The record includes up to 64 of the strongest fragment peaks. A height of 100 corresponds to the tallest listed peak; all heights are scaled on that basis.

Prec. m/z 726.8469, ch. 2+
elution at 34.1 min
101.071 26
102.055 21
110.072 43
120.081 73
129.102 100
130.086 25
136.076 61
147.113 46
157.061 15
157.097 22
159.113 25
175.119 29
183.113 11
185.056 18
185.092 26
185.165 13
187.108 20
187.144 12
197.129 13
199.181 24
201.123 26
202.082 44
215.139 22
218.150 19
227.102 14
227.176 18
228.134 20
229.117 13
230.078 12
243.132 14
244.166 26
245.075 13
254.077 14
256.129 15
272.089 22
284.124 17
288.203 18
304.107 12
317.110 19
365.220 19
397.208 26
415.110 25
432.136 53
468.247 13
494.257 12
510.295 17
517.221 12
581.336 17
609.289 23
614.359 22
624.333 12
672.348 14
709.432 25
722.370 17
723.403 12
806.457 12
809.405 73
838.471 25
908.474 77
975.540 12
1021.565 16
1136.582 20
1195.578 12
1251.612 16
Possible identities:
  SNDDIVSIDEFAK (very strong, 99%)
Theoretical neutral mass: 1451.6780 Da
Fragment matches:
147.113  y1
218.150  y2
365.220  y3
494.257  y4
609.289  y5
722.370  y6
809.405  y7
908.474  y8
1021.565  y9
1136.582  y10
1251.612  y11
202.082  b2
317.110  b3
432.136  b4
129.102  y1-H2O
130.086  y1-NH3
201.123  y2-NH3
185.056  b2-NH3
415.110  b4-NH3
102.055  immonium E
120.081  immonium F

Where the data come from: Species of origin: Pocillopora acuta. Sample details: material: whole larvae (pool of 10); time: stage 4 settler. The peptides result from digestion with trypsin. Fragment spectra were generated by HCD and measured on Q Exactive HF.